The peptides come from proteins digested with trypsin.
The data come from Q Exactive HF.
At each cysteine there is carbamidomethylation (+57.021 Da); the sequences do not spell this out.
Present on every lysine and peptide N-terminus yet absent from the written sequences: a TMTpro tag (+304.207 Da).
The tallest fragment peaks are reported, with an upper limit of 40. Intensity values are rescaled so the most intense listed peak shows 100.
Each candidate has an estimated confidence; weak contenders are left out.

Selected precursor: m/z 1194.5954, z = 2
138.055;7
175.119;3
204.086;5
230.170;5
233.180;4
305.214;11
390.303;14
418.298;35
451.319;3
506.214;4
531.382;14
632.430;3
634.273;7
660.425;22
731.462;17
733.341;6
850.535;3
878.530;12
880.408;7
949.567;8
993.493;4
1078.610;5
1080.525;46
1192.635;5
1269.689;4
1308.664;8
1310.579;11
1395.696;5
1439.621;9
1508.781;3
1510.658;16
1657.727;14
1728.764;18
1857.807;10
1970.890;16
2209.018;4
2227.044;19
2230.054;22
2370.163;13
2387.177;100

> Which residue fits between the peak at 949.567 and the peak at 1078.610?
The difference is 129.043, which corresponds to glutamate (E), residue mass 129.043.

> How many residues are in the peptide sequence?
Peptide length = 18 residues.

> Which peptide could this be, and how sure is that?
1. ILEAFAEDDSLFVQNCGR	0.99

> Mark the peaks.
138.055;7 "unassigned"
175.119;3 "y1"
204.086;5 "unassigned"
230.170;5 "unassigned"
233.180;4 "unassigned"
305.214;11 "cleaved tag"
390.303;14 "a1"
418.298;35 "b1"
451.319;3 "unassigned"
506.214;4 "y4"
531.382;14 "b2"
632.430;3 "a3"
634.273;7 "y5"
660.425;22 "b3"
731.462;17 "b4"
733.341;6 "y6"
850.535;3 "a5"
878.530;12 "b5"
880.408;7 "y7"
949.567;8 "b6"
993.493;4 "y8"
1078.610;5 "b7"
1080.525;46 "y9"
1192.635;5 "unassigned"
1269.689;4 "unassigned"
1308.664;8 "b9"
1310.579;11 "y11"
1395.696;5 "b10"
1439.621;9 "y12"
1508.781;3 "b11"
1510.658;16 "y13"
1657.727;14 "y14"
1728.764;18 "y15"
1857.807;10 "y16"
1970.890;16 "y17"
2209.018;4 "unassigned"
2227.044;19 "unassigned"
2230.054;22 "unassigned"
2370.163;13 "unassigned"
2387.177;100 "unassigned"

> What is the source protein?
Phosphatidylinositol 3,4,5-trisphosphate-dependent Rac exchanger 1 protein (Prex1, A0A8I6GLR6), residues 873 to 890; the same sequence is also encoded elsewhere (other genes: 1).

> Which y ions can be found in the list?
y1, y4, y5, y6, y7, y8, y9, y11, y12, y13, y14, y15, y16 and y17.

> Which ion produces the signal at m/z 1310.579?
The m/z 1310.579 peak is y11, meaning the last 11 residues (DDSLFVQNCGR), charge 1+.

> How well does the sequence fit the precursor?
The error is +0.4 ppm relative to the theoretical m/z of 1194.5949.